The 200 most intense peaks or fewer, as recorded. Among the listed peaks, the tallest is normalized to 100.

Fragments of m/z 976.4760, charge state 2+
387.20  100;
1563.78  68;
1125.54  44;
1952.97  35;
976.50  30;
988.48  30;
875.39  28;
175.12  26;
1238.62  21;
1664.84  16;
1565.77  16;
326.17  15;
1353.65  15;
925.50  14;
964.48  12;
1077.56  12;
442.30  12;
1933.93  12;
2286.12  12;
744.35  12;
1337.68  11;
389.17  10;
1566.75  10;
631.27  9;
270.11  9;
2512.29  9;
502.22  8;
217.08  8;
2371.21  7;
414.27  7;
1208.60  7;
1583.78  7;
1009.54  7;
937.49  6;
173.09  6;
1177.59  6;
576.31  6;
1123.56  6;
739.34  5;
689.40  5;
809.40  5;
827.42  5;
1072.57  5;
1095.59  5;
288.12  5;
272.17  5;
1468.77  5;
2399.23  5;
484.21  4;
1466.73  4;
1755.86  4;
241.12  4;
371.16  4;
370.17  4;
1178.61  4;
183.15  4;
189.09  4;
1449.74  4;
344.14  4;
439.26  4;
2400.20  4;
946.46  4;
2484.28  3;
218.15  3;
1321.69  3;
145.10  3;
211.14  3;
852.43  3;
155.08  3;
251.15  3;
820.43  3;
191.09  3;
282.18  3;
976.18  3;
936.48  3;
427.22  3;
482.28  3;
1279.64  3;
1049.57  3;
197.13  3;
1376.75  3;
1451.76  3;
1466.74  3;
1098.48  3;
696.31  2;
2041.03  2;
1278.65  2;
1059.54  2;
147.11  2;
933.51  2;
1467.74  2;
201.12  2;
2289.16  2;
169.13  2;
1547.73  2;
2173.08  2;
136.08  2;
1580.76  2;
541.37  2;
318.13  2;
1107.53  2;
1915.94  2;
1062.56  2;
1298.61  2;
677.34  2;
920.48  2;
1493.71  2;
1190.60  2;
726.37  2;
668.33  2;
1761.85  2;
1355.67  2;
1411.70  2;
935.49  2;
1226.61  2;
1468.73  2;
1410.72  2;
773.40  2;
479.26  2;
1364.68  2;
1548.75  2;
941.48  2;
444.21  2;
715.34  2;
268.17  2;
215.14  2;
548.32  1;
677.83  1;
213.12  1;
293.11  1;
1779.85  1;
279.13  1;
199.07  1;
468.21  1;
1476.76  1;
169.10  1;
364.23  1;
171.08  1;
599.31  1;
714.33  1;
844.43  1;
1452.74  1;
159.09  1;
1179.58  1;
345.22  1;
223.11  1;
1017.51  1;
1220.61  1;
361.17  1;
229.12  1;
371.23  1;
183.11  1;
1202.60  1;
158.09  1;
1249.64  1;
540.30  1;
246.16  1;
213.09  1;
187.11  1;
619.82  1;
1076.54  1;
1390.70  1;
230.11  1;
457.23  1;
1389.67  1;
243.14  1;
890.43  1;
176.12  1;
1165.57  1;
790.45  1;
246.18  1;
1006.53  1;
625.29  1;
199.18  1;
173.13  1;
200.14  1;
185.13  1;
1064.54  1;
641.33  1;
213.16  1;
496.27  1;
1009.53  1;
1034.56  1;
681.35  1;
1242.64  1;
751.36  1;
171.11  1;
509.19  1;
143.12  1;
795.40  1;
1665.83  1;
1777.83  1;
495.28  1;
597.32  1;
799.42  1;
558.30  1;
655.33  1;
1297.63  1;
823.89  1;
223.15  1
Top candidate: ATDTPLDLHLMIEDPDR 0.99
Modifications: none
Molecular formula: C83H134N22O30S
Calculated mass: 1950.9357 Da
Precursor error: +0.9 ppm
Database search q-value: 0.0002
Protein match: Ribulose-phosphate 3-epimerase (rpe, A0ABY3ZBL3)
Protein positions: 55-71
Protein's organism: Streptomyces rimosus
Neutral mass: 1950.937 Da
Fragment annotation: 175.12 [y1]; 387.20 [y3]; 502.22 [y4]; 631.27 [y5]; 744.35 [y6]; 875.39 [y7]; 988.48 [y8]; 1125.54 [y9]; 1238.62 [y10]; 619.82 [y10 2+]; 1353.65 [y11]; 1466.73 [y12]; 1563.78 [y13]; 1664.84 [y14]; 1779.85 [y15]; 890.43 [y15 2+]; 173.09 [b2]; 288.12 [b3]; 389.17 [b4]; 599.31 [b6]; 714.33 [b7]; 827.42 [b8]; 964.48 [b9]; 1077.56 [b10]; 1208.60 [b11]; 1321.69 [b12]; 1565.77 [b14]; 1777.83 [b16]; 158.09 [y1-NH3]; 370.17 [y3-NH3]; 1107.53 [y9-H2O]; 1220.61 [y10-H2O]; 668.33 [y11-H2O 2+]; 773.40 [y13-H2O 2+]; 1761.85 [y15-H2O]; 155.08 [b2-H2O]; 270.11 [b3-H2O]; 371.16 [b4-H2O]; 468.21 [b5-H2O]; 809.40 [b8-H2O]; 946.46 [b9-H2O]; 1190.60 [b11-H2O]; 1547.73 [b14-H2O]; 145.10 [a2]; 361.17 [a4]; 799.42 [a8]; 936.48 [a9]; 1049.57 [a10]; 183.15 [internal PL-CO]; 189.09 [internal TD-CO]; 199.07 [internal TD-H2O]; 201.12 [internal LD-CO]; 211.14 [internal PL]; 213.09 [internal DP]; 215.14 [internal IE-CO]; 217.08 [internal TD]; 223.15 [internal LH-CO]; 229.12 [internal LD]; 243.14 [internal IE]; 251.15 [internal LH]; 318.13 [internal TDT]; 326.17 [internal PLD]; 364.23 [internal LHL]; 427.22 [internal DTPL]; 439.26 [internal PLDL]; 479.26 [internal LDLH]; 495.28 [internal LHLM]; 576.31 [internal PLDLH]; 689.40 [internal PLDLHL]; 176.12 [y1 13C]; 1467.74 [y12 13C]; 1548.75 [b14-H2O 13C]; 1665.83 [y14 13C]

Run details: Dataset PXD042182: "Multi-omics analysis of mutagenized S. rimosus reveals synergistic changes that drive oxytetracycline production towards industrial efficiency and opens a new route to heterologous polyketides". This sample is of Streptomyces rimosus subsp. rimosus origin. The sample: material: cells. The digest was prepared with trypsin. The mass spectrometer was Q Exactive HF. The software merged each recognised isotope cluster into one peak at charge 1.